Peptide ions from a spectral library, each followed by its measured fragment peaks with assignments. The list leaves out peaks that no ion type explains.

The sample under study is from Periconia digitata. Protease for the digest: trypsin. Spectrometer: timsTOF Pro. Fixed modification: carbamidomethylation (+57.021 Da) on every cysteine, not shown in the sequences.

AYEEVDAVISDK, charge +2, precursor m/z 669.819
	235.108|13% "b2"
	286.138|3% "VDA internal"
	364.147|27% "b3"
	415.179|3% "EVDA internal"
	462.253|17% "y4"
	493.193|8% "b4"
	561.317|8% "y5"
	564.260|2% "a5"
	592.268|3% "b5"
	625.293|13% "y11-H2O^2+"
	632.360|7% "y6"
	747.382|100% "y7"
	760.320|3% "b7-H2O"
	846.450|72% "y8"
	849.395|2% "a8"
	859.370|4% "b8-H2O"
	877.396|10% "b8"
	957.484|3% "y9-H2O"
	975.493|89% "y9"
	1086.540|4% "y10-H2O"
	1104.539|99% "y10"
Assignment confidence: confident

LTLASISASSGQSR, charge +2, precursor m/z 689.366
	197.123|2% "b2-H2O"
	244.136|2% "y2-H2O"
	310.205|5% "b3-H2O"
	381.243|2% "b4-H2O"
	399.256|5% "b4"
	447.223|4% "y4"
	468.276|19% "b5-H2O"
	486.283|7% "b5"
	490.242|2% "y10^2+"
	534.255|6% "y5"
	599.370|6% "b6"
	621.292|31% "y6"
	623.815|2% "y13-H2O^2+"
	668.393|4% "b7-H2O"
	680.359|3% "precursor-H2O^2+"
	686.407|4% "b7"
	692.324|42% "y7"
	739.418|5% "b8-H2O"
	757.438|4% "b8"
	779.358|100% "y8"
	892.440|36% "y9"
	961.456|5% "y10-H2O"
	979.476|67% "y10"
	1032.506|2% "y11-H2O"
	1050.508|34% "y11"
	1163.606|8% "y12"
	1264.644|10% "y13"
	1377.722|39% "precursor"
Assignment confidence: confident

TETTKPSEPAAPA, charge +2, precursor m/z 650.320
	258.141|1% "y3"
	426.231|2% "y5"
	433.187|1% "b4"
	513.246|1% "b10-NH3^2+"
	555.266|1% "y6"
	561.283|4% "b5"
	739.361|2% "y8"
	874.409|13% "b8"
	971.443|1% "b9"
	1042.493|17% "b10"
	1069.544|7% "y11"
	1085.541|2% "a11"
	1095.536|7% "b11-H2O"
	1113.537|100% "b11"
	1210.576|4% "b12"
Assignment confidence: confident